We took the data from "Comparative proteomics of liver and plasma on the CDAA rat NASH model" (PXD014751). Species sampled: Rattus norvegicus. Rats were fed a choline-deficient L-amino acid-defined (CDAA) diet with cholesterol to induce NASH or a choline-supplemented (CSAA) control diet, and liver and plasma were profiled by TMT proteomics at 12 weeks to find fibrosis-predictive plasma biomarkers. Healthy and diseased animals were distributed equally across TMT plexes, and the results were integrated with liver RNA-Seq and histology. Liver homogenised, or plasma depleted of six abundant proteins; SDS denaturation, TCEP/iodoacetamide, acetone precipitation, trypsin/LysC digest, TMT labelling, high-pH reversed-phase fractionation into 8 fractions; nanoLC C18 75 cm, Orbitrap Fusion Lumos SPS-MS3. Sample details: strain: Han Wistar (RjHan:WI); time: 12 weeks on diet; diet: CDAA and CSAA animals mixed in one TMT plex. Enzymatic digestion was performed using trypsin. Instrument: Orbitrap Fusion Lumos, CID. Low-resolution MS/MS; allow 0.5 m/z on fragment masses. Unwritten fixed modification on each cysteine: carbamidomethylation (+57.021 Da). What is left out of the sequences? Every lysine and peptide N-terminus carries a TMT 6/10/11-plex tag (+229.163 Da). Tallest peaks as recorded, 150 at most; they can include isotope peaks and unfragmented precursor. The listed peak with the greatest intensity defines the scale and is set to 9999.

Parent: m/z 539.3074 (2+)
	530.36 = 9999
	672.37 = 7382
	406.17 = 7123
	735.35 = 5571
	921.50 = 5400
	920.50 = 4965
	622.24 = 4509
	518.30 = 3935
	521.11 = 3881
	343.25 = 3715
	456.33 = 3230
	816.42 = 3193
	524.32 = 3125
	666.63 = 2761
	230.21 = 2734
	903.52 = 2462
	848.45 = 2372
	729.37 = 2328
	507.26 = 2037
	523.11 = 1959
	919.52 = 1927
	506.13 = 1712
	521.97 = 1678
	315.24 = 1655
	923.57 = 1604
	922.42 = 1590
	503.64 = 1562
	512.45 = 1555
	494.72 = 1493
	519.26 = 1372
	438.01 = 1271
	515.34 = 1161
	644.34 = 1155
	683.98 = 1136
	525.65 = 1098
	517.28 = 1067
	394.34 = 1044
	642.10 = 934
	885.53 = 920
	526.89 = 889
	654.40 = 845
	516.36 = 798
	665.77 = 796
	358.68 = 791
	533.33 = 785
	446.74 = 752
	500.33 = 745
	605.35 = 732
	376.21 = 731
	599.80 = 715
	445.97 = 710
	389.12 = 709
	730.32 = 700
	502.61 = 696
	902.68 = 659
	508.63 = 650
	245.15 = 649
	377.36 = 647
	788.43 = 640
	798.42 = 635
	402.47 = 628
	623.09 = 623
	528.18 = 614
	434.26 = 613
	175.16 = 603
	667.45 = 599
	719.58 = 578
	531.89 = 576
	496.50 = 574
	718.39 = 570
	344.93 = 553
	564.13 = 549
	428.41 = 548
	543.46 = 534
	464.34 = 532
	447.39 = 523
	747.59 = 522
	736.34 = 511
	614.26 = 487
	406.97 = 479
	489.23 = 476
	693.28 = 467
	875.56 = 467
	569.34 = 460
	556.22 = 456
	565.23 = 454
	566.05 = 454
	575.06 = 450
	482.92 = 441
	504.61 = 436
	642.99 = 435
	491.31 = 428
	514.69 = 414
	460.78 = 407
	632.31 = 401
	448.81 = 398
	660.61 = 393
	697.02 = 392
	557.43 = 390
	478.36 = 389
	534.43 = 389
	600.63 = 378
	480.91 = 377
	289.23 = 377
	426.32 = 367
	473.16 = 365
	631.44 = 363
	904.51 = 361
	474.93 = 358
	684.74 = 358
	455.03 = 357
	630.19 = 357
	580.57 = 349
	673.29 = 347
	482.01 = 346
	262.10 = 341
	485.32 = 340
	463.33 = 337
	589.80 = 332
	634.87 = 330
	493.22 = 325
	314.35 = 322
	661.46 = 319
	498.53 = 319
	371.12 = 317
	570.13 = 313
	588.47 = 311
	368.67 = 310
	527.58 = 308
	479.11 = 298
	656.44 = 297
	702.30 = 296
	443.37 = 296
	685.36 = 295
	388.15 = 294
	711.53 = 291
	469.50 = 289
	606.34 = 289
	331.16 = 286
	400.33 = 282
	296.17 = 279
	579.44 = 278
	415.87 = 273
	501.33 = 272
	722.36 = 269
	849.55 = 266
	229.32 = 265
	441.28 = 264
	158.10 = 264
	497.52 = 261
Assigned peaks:
175.16  y1 +R
262.10  y2 +S
406.17  y4 +GS
622.24  y6 +SE
735.35  y7 +I
343.25  b1 +L
456.33  b2 +I
672.37  b4 +SE
729.37  b5 +G
816.42  b6 +S
903.52  b7 +S
331.16  y3-18
388.15  y4-18
654.40  b4-18
798.42  b6-18
885.53  b7-18
315.24  a1
515.34  a3
644.34  a4
530.36  p-18^2+
406.97  y4 M+1
623.09  y6 M+1
673.29  b4 M+1
730.32  b5 M+1
736.34  y7 M+1
904.51  b7 M+1
Putative peptide: LISEGSSR [99%]
PTMs: only the fixed ones | Theoretical neutral mass: 1076.6029 Da | Share of listed intensity explained: 38% | Order not fixed by the main ion series: S3-E4